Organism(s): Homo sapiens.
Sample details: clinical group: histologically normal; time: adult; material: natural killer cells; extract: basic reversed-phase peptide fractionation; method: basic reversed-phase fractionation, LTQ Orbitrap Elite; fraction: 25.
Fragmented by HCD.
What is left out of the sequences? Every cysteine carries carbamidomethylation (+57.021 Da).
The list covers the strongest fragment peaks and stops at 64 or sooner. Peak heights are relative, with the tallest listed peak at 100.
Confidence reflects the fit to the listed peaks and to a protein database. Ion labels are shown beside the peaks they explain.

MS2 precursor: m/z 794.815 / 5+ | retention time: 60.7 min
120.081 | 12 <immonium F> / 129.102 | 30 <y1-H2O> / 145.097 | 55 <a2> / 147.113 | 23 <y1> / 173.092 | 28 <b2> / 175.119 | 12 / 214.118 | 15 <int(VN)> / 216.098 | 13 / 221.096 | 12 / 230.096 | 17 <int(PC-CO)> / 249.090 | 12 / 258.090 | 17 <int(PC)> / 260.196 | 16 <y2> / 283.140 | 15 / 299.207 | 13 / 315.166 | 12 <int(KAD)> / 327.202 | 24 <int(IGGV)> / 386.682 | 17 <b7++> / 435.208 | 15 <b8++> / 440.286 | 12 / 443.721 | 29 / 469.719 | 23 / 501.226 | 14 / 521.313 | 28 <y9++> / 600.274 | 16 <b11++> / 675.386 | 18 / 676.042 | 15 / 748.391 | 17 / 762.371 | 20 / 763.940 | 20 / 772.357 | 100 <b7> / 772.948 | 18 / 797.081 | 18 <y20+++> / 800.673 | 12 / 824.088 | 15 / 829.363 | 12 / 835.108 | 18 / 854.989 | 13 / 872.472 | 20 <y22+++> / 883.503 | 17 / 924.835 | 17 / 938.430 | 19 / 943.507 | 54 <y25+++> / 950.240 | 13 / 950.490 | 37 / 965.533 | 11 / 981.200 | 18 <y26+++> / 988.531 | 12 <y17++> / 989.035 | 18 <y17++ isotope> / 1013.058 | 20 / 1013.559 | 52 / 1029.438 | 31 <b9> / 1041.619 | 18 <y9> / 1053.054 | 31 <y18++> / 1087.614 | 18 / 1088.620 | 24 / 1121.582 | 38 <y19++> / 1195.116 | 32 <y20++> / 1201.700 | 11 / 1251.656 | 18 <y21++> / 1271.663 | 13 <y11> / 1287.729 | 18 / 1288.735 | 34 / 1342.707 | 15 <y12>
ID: TADDRVNPCIGGVILFHETLYQKADDGRPFPQVIK - 99%
Modified residues: only the fixed ones; Formula: C177H277N49O53S; Calculated mass: 3969.0207 Da; Matched intensity: 55%; Bonds covered: 17 of 34; Source protein: Fructose-bisphosphate aldolase A (ALDOA, P04075); Position in protein: 65-99; Taxon: Homo sapiens; Neutral mass: 3969.039 Da